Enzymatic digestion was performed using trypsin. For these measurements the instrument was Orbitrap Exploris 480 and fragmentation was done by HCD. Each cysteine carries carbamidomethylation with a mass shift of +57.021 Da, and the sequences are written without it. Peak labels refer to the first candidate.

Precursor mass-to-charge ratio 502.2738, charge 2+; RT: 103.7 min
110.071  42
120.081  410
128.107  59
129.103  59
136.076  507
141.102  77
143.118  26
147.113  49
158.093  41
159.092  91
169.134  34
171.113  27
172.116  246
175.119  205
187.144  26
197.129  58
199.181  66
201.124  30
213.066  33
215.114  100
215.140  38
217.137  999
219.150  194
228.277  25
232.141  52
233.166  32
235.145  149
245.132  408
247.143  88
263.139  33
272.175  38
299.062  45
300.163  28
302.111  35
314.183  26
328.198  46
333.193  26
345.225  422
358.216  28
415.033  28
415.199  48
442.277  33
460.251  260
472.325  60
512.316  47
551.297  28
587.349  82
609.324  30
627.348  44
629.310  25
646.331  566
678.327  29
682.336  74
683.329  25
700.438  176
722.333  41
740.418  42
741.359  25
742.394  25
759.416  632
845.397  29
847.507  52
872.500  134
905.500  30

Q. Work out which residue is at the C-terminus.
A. Arginine, symbol R.

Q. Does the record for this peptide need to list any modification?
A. No reportable modification.

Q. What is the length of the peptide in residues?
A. Peptide length = 8 residues.

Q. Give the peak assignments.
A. y1 at 175.119, y2 at 232.141, y3 at 345.225, y4 at 460.251, y5 at 646.331, y6 at 759.416, y7 at 872.500, b2 at 245.132, b3 at 358.216, y1-17 at 158.093, y2-17 at 215.114, y3-17 at 328.198, y5-17 at 629.310, y6-17 at 742.394, a2 at 217.137, int(IG-28) at 143.118, int(IG) at 171.113, int(LWD) at 415.199, immonium W at 159.092

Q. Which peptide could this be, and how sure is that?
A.
* MLLWDIGR (confidence 99%)

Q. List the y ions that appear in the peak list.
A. y1, y2, y3, y4, y5, y6 and y7.

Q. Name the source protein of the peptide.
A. MHD domain-containing protein (101740461, A0A8R1WKY8), residues 336 to 343 (other genes whose proteins hold it: 1).

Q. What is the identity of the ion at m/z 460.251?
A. The ion y4 accounts for m/z 460.251: the last 4 residues (DIGR), charge 1+.

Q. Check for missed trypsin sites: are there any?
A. Missed sites: 0.